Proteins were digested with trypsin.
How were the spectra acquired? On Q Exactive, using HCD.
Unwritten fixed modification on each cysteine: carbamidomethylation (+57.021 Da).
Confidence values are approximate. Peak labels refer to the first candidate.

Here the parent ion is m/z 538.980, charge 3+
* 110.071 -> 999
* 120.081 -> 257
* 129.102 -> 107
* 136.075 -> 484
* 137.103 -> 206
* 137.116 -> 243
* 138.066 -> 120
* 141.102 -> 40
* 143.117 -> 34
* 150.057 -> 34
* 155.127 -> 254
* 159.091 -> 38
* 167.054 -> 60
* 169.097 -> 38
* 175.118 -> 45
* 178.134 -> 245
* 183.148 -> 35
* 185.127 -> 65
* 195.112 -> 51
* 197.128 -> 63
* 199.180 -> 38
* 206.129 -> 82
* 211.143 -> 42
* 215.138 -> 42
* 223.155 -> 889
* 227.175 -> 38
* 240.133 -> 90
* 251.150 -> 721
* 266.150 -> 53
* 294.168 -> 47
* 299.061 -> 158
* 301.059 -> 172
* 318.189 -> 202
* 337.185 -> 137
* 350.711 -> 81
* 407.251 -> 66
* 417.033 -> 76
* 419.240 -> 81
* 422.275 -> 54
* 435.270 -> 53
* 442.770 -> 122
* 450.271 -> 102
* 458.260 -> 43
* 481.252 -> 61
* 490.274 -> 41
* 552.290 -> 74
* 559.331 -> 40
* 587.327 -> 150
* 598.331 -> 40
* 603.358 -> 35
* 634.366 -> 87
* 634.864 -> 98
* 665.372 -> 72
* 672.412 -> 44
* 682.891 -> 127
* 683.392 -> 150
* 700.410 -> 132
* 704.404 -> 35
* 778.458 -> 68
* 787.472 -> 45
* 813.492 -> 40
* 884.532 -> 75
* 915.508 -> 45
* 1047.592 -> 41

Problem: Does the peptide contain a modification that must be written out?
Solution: Yes. To be listed: a heavy SILAC label on K14.

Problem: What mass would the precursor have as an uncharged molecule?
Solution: The m/z less the proton mass (1.00728), all multiplied by 3, is 1613.918 Da.

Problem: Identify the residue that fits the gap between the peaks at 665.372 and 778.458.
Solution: Subtraction gives 113.086, which matches the residue mass of leucine or isoleucine (L/I) (113.084).

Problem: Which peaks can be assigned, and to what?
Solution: [(155.127, "y1"), (318.189, "y2"), (481.252, "y3"), (552.290, "y4"), (665.372, "y5"), (778.458, "y6"), (915.508, "y7"), (458.260, "y7^2"), (634.366, "y11^2"), (682.891, "y12^2"), (251.150, "b2"), (587.327, "b6"), (294.168, "b6^2"), (700.410, "b7"), (350.711, "b7^2"), (419.240, "b8^2"), (137.116, "y1-H2O"), (223.155, "a2"), (559.331, "a6"), (672.412, "a7"), (141.102, "PA-CO internal"), (169.097, "PA internal"), (183.148, "LP-CO internal"), (185.127, "AL internal"), (195.112, "PP internal"), (199.180, "LI-CO internal"), (211.143, "LP internal"), (227.175, "LI internal"), (240.133, "PAA internal"), (266.150, "PPA internal"), (337.185, "PPAA internal"), (435.270, "ALHL internal"), (450.271, "PPAAL internal"), (490.274, "PAALH internal"), (603.358, "PAALHL internal"), (110.071, "imm(H)"), (136.075, "imm(Y)"), (634.864, "y11^2 13C"), (683.392, "y12^2 13C")]

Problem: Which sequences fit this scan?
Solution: HLPPAALHLIAYYK[+8.0142]
Assignment confidence: near certain
Alternatives: none